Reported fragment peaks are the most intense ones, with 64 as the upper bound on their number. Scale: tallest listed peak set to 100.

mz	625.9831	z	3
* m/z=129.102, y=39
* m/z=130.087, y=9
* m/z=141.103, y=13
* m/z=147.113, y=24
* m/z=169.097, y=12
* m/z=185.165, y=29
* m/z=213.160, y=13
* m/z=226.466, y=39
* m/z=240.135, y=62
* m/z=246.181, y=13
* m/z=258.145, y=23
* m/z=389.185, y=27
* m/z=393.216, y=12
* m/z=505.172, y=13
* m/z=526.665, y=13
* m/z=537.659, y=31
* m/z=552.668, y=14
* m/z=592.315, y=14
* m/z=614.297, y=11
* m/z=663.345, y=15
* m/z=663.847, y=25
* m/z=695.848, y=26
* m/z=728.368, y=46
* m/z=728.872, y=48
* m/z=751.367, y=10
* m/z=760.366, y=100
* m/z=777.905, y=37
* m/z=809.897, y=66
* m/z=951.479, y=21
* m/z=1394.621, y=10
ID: GSLVEMRPDDLAAQM(ox)VK, 99%
Precursor mass error: +2.4 ppm
Share of listed intensity explained: 75%
Cleavages seen: 8 of 16
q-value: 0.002
Observed mass: 1874.927 Da
Residues whose order the peaks leave open: G1-L3, M6-L11, A13-Q14
Marked peaks:
* m/z=129.102, y=39, annotation=y1-H2O
* m/z=130.087, y=9, annotation=y1-NH3
* m/z=141.103, y=13, annotation=?
* m/z=147.113, y=24, annotation=y1
* m/z=169.097, y=12, annotation=?
* m/z=185.165, y=29, annotation=internal LV-CO
* m/z=213.160, y=13, annotation=internal LV
* m/z=226.466, y=39, annotation=?
* m/z=240.135, y=62, annotation=b3-H2O
* m/z=246.181, y=13, annotation=y2
* m/z=258.145, y=23, annotation=b3
* m/z=389.185, y=27, annotation=?
* m/z=393.216, y=12, annotation=y3
* m/z=505.172, y=13, annotation=?
* m/z=526.665, y=13, annotation=?
* m/z=537.659, y=31, annotation=?
* m/z=552.668, y=14, annotation=?
* m/z=592.315, y=14, annotation=y5
* m/z=614.297, y=11, annotation=?
* m/z=663.345, y=15, annotation=y6
* m/z=663.847, y=25, annotation=y12-CH4SO++
* m/z=695.848, y=26, annotation=y12++
* m/z=728.368, y=46, annotation=y13-CH4SO++
* m/z=728.872, y=48, annotation=y13-CH4SO++ 13C
* m/z=751.367, y=10, annotation=y13-H2O++
* m/z=760.366, y=100, annotation=y13++
* m/z=777.905, y=37, annotation=y14-CH4SO++
* m/z=809.897, y=66, annotation=y14++
* m/z=951.479, y=21, annotation=?
* m/z=1394.621, y=10, annotation=?

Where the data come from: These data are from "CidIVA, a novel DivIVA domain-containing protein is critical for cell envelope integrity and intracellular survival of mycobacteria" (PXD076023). Sample conditions: organism: Mycobacterium smegmatis; material: cell lysate immunoprecipitate; treatment: anti-FLAG pull-down; time: 12 h growth. Cleavage enzyme: trypsin. How were the spectra acquired? On orbitrap, using HCD.